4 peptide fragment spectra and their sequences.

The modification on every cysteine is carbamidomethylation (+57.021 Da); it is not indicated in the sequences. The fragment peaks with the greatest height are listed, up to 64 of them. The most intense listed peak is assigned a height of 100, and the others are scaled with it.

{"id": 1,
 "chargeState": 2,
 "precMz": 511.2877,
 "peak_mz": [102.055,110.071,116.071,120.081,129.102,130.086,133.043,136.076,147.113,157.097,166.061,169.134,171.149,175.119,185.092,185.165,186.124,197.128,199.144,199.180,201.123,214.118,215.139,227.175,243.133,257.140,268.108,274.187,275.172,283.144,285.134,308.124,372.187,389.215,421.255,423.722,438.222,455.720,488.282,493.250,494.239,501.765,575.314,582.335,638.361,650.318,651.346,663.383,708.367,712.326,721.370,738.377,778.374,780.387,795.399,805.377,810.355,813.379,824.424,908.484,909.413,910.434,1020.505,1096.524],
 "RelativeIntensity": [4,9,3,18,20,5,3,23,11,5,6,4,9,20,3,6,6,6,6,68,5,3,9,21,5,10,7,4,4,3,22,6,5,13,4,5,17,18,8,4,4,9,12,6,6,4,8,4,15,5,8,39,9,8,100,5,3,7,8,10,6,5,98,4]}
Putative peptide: LLSGYVNQK
ID confidence: secure, 99%
PTMs: none; Share of listed intensity explained: 41%
Fragment ions:
147.113 y1
275.172 y2
389.215 y3
488.282 y4
651.346 y5
708.367 y6
795.399 y7
908.484 y8
227.175 b2
129.102 y1-H2O
130.086 y1-NH3
372.187 y3-NH3
778.374 y7-NH3
199.180 a2
308.124 int. SGY
136.076 immonium Y

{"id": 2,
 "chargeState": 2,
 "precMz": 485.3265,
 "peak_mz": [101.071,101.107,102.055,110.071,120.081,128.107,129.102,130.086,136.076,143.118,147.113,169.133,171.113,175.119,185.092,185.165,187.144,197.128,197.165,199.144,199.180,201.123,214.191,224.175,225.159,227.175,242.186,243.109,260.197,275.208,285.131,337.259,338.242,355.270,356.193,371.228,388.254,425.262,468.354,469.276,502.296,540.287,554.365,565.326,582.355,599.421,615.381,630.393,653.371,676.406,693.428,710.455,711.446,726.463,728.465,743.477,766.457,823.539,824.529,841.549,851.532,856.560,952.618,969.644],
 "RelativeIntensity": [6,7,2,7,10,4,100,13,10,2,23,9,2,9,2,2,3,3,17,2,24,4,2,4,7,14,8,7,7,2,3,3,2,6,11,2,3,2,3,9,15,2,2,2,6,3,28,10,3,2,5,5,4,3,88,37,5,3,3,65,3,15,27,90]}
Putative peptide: KLLLNQLK
ID confidence: secure, 99%
PTMs: none; Share of listed intensity explained: 67%
Fragment ions:
147.113 y1
260.197 y2
388.254 y3
502.296 y4
615.381 y5
728.465 y6
841.549 y7
242.186 b2
355.270 b3
468.354 b4
710.455 b6
823.539 b7
129.102 y1-H2O
130.086 y1-NH3
371.228 y3-NH3
711.446 y6-NH3
824.529 y7-NH3
224.175 b2-H2O
225.159 b2-NH3
337.259 b3-H2O
338.242 b3-NH3
693.428 b6-NH3
101.107 a1
214.191 a2
969.644 precursor
356.193 int. LNQ
469.276 int. LLNQ
101.071 immonium Q

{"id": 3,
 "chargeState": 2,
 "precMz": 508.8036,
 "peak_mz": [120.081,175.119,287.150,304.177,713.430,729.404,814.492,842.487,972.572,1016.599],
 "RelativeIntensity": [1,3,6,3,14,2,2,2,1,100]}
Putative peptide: FRPGTVALR
ID confidence: probable, 90%
PTMs: none; Share of listed intensity explained: 99%
Fragment ions:
175.119 y1
713.430 y7
304.177 b2
729.404 b7
842.487 b8
287.150 b2-NH3
814.492 a8
1016.599 precursor
120.081 immonium F

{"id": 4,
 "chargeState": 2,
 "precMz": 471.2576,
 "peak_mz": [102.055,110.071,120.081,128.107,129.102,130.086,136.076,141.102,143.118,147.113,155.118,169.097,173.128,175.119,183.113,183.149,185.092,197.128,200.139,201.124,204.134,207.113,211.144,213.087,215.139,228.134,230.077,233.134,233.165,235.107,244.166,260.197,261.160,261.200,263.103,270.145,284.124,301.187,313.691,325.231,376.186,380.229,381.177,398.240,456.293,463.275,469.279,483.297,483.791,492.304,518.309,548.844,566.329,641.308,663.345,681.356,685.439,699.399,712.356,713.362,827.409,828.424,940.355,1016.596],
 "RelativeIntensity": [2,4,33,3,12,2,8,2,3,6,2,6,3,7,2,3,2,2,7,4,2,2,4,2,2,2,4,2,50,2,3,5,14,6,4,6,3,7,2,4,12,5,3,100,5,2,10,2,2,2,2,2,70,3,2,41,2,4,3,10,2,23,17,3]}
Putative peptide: IFDPAPPGK
ID confidence: secure, 99%
PTMs: none; Share of listed intensity explained: 74%
Fragment ions:
147.113 y1
204.134 y2
301.187 y3
398.240 y4
469.279 y5
566.329 y6
681.356 y7
828.424 y8
261.160 b2
376.186 b3
129.102 y1-H2O
130.086 y1-NH3
380.229 y4-H2O
663.345 y7-H2O
233.165 a2
141.102 int. PA-CO
169.097 int. PA
185.092 int. DP-CO
213.087 int. DP
235.107 int. FD-CO
263.103 int. FD
284.124 int. DPA
381.177 int. DPAP
120.081 immonium F

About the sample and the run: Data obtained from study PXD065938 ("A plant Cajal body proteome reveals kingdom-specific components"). Species sampled: Nicotiana benthamiana. The study isolates plant Cajal bodies from Nicotiana benthamiana leaves by fluorescence-activated nuclei and particle sorting of coilin-GFP-labelled particles and profiles them by label-free proteomics against nuclear input and negative-control samples. TurboID proximity labelling with Cajal body proteins as baits, against free TurboID, complements the isolated proteome. The deposited runs are search-engine peak list partitions, each pooling spectra from all samples of one experiment. Protease for the digest: trypsin. Fragment m/z values are singly charged equivalents where a charge could be assigned, and as recorded otherwise.